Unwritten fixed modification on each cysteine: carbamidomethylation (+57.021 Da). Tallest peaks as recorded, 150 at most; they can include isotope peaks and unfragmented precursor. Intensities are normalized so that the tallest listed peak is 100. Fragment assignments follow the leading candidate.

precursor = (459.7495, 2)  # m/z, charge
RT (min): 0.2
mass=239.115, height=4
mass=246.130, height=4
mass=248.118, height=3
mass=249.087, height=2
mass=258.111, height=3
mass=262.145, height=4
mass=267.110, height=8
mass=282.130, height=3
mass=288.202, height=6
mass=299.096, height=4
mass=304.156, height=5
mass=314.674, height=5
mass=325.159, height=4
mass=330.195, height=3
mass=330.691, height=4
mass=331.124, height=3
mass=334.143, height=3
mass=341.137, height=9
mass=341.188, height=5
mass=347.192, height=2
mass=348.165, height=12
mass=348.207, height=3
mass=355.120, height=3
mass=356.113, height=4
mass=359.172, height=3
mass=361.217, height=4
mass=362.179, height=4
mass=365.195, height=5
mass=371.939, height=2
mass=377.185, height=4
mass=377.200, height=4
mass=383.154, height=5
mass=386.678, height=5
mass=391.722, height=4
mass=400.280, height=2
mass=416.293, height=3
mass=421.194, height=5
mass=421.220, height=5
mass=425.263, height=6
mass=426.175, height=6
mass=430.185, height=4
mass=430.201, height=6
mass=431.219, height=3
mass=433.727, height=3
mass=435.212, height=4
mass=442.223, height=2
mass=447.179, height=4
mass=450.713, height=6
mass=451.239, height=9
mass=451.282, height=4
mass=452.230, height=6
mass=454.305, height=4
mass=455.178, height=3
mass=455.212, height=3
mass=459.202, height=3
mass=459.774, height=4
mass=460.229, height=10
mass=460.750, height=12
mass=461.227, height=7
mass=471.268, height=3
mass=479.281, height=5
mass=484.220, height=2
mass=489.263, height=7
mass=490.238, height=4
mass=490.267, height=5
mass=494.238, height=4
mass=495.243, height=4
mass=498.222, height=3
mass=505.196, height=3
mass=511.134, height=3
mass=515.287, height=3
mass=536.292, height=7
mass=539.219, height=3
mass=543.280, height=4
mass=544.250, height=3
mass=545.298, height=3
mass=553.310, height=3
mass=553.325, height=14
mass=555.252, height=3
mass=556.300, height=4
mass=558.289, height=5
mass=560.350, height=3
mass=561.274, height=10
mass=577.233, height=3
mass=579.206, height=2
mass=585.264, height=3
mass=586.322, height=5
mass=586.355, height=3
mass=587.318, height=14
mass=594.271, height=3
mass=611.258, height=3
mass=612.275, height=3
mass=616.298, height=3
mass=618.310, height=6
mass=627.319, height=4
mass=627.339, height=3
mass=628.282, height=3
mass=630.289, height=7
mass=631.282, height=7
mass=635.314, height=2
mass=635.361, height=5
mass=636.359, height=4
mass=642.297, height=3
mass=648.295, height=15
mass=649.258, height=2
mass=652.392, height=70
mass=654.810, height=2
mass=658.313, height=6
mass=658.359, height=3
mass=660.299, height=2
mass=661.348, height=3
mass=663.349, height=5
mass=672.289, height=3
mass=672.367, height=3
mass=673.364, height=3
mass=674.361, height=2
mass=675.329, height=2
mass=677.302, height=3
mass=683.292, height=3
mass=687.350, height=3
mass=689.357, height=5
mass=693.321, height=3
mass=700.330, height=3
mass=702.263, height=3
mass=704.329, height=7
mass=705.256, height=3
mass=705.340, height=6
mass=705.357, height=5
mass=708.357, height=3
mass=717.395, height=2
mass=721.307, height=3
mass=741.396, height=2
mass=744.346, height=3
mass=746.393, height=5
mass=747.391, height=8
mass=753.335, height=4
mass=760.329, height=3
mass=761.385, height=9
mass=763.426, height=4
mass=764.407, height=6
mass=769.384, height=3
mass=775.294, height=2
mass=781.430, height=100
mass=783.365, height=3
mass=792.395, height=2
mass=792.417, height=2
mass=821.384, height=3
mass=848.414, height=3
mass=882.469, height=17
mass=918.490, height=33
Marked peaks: y2 +LR (288.202), y3 +H (425.263), y4 +Q (553.325), y5 +V (652.392), y6 +E (781.430), b2 +HE (267.110), b4 +VQ (494.238), y4-NH3 (536.292), y5-NH3 (635.361), y6-H2O (763.426), y6-NH3 (764.407), b3-H2O (348.165), a2 (239.115), p-NH3^2+ (451.239), p (918.490), int. VQH (365.195), y5-NH3 iso1 (636.359)
Sequences that fit: {"HEVQHLR": "98%"}
PTMs: none
Elemental formula: C39H63N15O11
Precursor mass error: +1.4 ppm
Intensity explained: 35%
Cleavages seen: 5 of 6
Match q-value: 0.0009
Protein match: Uncharacterized protein (BJG266_LOCUS15968, A0A814GVL9)

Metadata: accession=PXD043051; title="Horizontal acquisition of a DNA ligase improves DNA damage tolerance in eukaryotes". Organism: Adineta vaga. Conditions of this sample: material: whole animal soluble protein extract. Proteins were proteolysed with trypsin. Note that the instrument was timsTOF Pro.